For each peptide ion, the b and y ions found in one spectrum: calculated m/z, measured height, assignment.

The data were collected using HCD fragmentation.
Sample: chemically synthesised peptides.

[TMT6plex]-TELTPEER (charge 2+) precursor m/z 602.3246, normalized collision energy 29
[
175.119	33 [y1];
304.162	100 [y2];
331.218	7 [b1];
460.260	15 [b2];
530.257	7 [y4];
573.345	15 [b3];
631.305	4 [y5];
674.392	46 [b4];
744.389	13 [y6];
873.431	10 [y7];
900.488	92 [b6];
1029.530	31 [b7]
]

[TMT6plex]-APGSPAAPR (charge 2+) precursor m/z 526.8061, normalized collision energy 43
[
175.119	23 [y1];
256.153	8 [y5 2+];
272.172	31 [y2];
301.207	100 [b1];
343.209	9 [y3];
376.706	2 [y8 2+];
398.260	2 [b2];
414.246	4 [y4];
455.282	8 [b3];
511.299	23 [y5];
542.314	57 [b4];
598.331	6 [y6];
655.352	12 [y7];
710.403	32 [b6];
752.405	89 [y8];
781.441	17 [b7]
]

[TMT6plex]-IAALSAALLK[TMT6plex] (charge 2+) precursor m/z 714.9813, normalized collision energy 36
[
343.254	100 [b1];
376.276	98 [y1];
414.291	76 [b2];
485.328	92 [b3];
489.360	60 [y2];
598.413	64 [b4];
602.444	41 [y3];
673.481	43 [y4];
685.445	44 [b5];
744.518	31 [y5];
756.482	31 [b6];
827.519	50 [b7];
831.550	60 [y6];
940.603	35 [b8];
944.634	26 [y7];
1015.671	22 [y8];
1053.687	15 [b9];
1086.708	44 [y9]
]

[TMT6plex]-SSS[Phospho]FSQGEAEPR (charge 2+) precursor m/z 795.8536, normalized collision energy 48
[
175.119	59 [y1];
272.172	100 [y2];
317.202	23 [b1];
404.234	11 [b2];
472.251	11 [y4];
601.294	1 [y5];
658.315	2 [y6];
786.374	1 [y7];
873.406	2 [y8]
]

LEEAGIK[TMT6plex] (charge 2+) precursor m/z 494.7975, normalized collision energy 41
[
243.134	42 [b2];
372.177	5 [b3];
376.276	100 [y1];
489.360	17 [y2];
546.381	55 [y3];
617.418	36 [y4];
746.461	20 [y5];
875.504	3 [y6]
]

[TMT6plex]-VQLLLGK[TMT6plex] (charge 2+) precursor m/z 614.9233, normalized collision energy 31
[
329.239	100 [b1];
330.236	5 [y4 2+];
376.276	20 [y1];
433.297	94 [y2];
457.297	65 [b2];
546.381	81 [y3];
570.381	67 [b3];
659.465	73 [y4];
683.465	72 [b4];
772.549	39 [y5];
796.549	51 [b5];
853.571	10 [b6];
900.608	73 [y6]
]

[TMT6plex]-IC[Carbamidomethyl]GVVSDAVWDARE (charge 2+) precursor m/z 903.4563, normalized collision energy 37
[
304.162	4 [y2];
343.254	26 [b1];
375.199	100 [y3];
490.226	5 [y4];
503.285	12 [b2];
560.306	14 [b3];
659.375	25 [b4];
676.305	4 [y5];
758.443	14 [b5];
775.373	2 [y6];
829.930	4 [b13 2+];
845.475	4 [b6];
846.410	38 [y7];
960.502	28 [b7];
1031.539	17 [b8];
1048.469	6 [y9];
1130.608	12 [b9];
1147.538	6 [y10];
1246.606	2 [y11];
1303.628	6 [y12];
1316.687	1 [b10];
1431.714	9 [b11];
1463.658	11 [y13]
]

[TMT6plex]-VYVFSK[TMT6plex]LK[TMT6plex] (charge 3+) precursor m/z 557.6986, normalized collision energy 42
[
329.239	100 [b1];
376.276	73 [y1];
423.812	9 [y3 2+];
467.328	19 [y4 2+];
489.360	52 [y2];
492.302	83 [b2];
540.863	38 [y5 2+];
590.397	34 [y6 2+];
591.370	62 [b3];
591.868	17 [b6 2+];
648.410	9 [b7 2+];
671.929	80 [y7 2+];
738.439	30 [b4];
825.471	8 [b5];
846.618	8 [y3];
933.650	19 [y4];
1080.718	21 [y5];
1179.786	6 [y6];
1342.850	4 [y7]
]

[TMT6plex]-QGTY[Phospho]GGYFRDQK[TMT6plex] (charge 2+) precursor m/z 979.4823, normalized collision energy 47
[
358.229	100 [b1];
376.276	41 [y1];
415.250	46 [b2];
504.334	68 [y2];
516.298	29 [b3];
619.361	19 [y3];
759.328	3 [b4];
816.349	4 [b5];
873.371	8 [b6];
922.531	4 [y5];
1036.434	3 [b7];
1199.637	3 [y8]
]